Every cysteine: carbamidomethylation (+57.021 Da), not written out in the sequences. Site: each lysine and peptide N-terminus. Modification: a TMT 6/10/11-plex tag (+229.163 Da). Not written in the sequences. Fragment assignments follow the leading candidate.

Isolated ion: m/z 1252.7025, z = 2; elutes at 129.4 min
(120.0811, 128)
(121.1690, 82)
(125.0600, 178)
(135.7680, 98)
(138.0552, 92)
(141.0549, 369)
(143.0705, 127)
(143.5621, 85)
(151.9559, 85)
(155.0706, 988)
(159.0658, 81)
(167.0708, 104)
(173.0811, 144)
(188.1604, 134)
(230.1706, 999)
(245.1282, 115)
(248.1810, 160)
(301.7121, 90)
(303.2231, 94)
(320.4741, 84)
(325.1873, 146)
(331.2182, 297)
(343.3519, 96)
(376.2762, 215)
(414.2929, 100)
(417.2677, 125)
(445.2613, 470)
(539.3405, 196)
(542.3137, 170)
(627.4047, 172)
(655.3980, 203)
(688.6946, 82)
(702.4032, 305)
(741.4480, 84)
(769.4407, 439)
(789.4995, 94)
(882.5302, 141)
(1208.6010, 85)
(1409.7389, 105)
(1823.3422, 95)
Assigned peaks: tag ion (230.17), b2 (445.26), b5 (769.44), y3 (702.40), b1 (331.22), y1 (376.28), b4 (655.40), y2 (539.34), a4 (627.40), b3 (542.31), int NPL (325.19), b6 (882.53), Imm-F (120.08), a2 (417.27), a1 (303.22), a5 (741.45)
Possible sequences:
- TNPLNITLPFSFIDYYK, secure, 99%
Formula: C115[13C]8H184N22[15N]2O31; Monoisotopic mass: 2503.3768 Da; Precursor mass error: +5.4 ppm; Share of listed intensity explained: 53%; Bond coverage: 9 of 16; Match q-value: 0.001; Protein: Heat shock 70 kDa protein 12A (Hspa12a, Q8K0U4); Location: 398-414; Organism: Mus musculus; Measured neutral mass: 2503.390 Da; Stretches of unproven order: T7-D14

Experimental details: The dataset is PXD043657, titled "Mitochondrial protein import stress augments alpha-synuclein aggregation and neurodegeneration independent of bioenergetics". Taxon: Mus musculus. Sample details: material: spinal cord, Triton X-100 insoluble fraction; extract: 0.5% Triton X-100 insoluble fraction. Enzyme: trypsin. The data come from Orbitrap Fusion Lumos.